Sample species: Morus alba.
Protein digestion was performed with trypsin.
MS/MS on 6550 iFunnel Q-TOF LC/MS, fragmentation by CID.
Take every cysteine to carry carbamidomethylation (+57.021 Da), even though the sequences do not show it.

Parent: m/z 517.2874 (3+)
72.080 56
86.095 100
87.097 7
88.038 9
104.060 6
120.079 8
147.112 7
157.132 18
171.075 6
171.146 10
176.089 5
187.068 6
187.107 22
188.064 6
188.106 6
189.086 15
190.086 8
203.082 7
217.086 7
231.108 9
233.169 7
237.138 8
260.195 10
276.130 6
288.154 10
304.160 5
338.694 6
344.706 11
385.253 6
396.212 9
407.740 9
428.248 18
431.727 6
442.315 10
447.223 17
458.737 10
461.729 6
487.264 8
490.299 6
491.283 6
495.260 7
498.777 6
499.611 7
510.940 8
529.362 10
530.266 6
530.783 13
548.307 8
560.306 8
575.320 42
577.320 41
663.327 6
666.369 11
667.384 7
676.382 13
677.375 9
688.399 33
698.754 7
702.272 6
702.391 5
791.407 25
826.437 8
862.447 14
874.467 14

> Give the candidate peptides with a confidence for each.
1. KGELFLADVSTQ[Deamidated]LK (prob. 0.95)

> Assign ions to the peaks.
- 72.08: imm(V)
- 86.10: imm(L/I)
- 88.04: imm(D)
- 120.08: imm(F)
- 147.11: y1
- 171.08: int. ST-H2O
- 187.07: int. GE
- 187.11: int. VS
- 189.09: int. ST
- 237.14: y4-NH3 2+
- 260.20: y2
- 288.15: int. VST
- 338.69: y6 2+
- 344.71: b6 2+
- 396.21: y7 2+
- 428.25: b4
- 431.73: y8 2+
- 447.22: int. GELF
- 487.26: b9 2+
- 530.78: b10 2+
- 575.32: b5
- 577.32: y5
- 676.38: y6
- 688.40: b6
- 791.41: y7
- 862.45: y8
- 874.47: b8

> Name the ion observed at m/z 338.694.
m/z 338.694 is assigned as y6 2+, that is, the last 6 residues (VSTQLK), charge 2+.